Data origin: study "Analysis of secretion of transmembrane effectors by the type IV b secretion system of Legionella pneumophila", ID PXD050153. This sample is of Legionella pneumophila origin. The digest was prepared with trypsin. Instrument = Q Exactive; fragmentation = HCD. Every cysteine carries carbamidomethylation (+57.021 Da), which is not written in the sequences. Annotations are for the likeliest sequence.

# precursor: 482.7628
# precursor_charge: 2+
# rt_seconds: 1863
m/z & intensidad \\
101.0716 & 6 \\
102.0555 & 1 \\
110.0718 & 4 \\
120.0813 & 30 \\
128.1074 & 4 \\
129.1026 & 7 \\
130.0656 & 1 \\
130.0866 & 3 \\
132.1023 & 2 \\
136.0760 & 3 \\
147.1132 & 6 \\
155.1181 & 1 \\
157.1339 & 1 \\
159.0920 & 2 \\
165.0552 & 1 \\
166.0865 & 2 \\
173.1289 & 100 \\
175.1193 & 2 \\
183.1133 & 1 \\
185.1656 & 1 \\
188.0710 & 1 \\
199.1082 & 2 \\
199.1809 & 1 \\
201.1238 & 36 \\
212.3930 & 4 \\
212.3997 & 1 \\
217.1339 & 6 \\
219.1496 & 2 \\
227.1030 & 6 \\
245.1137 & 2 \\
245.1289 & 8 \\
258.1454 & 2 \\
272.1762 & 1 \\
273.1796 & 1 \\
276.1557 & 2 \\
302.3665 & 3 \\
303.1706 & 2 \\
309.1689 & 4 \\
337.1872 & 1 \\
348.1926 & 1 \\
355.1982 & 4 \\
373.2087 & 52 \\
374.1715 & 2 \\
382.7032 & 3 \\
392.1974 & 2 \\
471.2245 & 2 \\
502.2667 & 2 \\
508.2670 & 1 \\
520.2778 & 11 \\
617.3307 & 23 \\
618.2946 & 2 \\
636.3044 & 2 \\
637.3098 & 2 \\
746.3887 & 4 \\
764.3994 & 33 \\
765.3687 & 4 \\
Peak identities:
  173.1289 a2
  373.2087 y3
  201.1238 b2
  764.3994 y6
  120.0813 immonium F
  617.3307 y5
  520.2778 y4
  245.1289 internal FP
  129.1026 y1-H2O
  227.1030 internal PE
  147.1132 y1
  217.1339 internal FP-CO
  746.3887 y6-H2O
  355.1982 y3-H2O
  309.1689 y5^2+
  382.7032 y6^2+
  130.0866 y1-NH3
  392.1974 internal FPF
  502.2667 y4-H2O
  276.1557 y2
  199.1082 internal PE-CO
  471.2245 internal PFPE
  374.1715 internal FPE
  258.1454 y2-H2O
  348.1926 b3
  183.1133 b2-H2O
  102.0555 immonium E
Match: TVFPFPEK
Posterior probability: 99%
Competing matches: none found
Elemental formula: C48H69N9O12 | Matched intensity: 85% | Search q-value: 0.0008 | Observed mass: 963.511 Da | Specificity: one end was not made by the enzyme | Stretches of unproven order: T1-V2